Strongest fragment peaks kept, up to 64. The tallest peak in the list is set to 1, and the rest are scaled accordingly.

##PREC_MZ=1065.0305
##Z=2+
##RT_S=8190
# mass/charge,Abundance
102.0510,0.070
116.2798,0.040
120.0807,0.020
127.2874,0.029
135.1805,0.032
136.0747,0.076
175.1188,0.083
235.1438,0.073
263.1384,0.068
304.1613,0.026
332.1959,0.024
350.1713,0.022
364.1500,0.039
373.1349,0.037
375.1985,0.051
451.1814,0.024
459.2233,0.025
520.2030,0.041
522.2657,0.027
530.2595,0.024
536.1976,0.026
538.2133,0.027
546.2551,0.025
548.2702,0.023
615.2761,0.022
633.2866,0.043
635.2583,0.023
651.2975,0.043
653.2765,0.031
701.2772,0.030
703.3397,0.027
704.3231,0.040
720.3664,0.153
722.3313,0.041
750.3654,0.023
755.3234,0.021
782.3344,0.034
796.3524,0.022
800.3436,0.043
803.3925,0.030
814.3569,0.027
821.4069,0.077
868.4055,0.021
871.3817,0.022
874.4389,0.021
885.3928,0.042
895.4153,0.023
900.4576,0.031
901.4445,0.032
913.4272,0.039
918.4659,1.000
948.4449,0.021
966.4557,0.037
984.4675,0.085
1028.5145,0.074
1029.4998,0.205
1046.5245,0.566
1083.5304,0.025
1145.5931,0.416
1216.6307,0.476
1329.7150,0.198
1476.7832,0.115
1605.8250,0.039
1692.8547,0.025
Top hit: VYSSSEFLAVQPTPTFAER [0.99]
Molecular formula: C97H145N23O31 | Share of listed intensity explained: 83% | Measured neutral mass: 2128.046 Da | Order not fixed by the main ion series: V1-Y2, P14-T15
Assignments: 175.1188 = y1, 304.1613 = y2, 375.1985 = y3, 522.2657 = y4, 720.3664 = y6, 821.4069 = y7, 918.4659 = y8, 1046.5245 = y9, 1145.5931 = y10, 1216.6307 = y11, 1329.7150 = y12, 1476.7832 = y13, 1605.8250 = y14, 1692.8547 = y15, 263.1384 = b2, 350.1713 = b3, 653.2765 = b6, 800.3436 = b7, 913.4272 = b8, 984.4675 = b9, 1083.5304 = b10, 703.3397 = y6-NH3, 900.4576 = y8-H2O, 901.4445 = y8-NH3, 1028.5145 = y9-H2O, 1029.4998 = y9-NH3, 782.3344 = b7-H2O, 895.4153 = b8-H2O, 966.4557 = b9-H2O, 235.1438 = a2, 332.1959 = int FLA, 364.1500 = int SEF, 451.1814 = int SSEF, 546.2551 = int PTFAE, 120.0807 = imm(F), 136.0747 = imm(Y)

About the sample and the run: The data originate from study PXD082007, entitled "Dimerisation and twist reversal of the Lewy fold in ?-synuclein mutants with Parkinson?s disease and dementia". Taxon: Homo sapiens. Sample details: material: brain; extract: sarkosyl-insoluble fraction; clinical group: Parkinson's disease; method: label-free LC-MS/MS, Q Exactive Plus. Digested with trypsin. The method of fragmentation was HCD.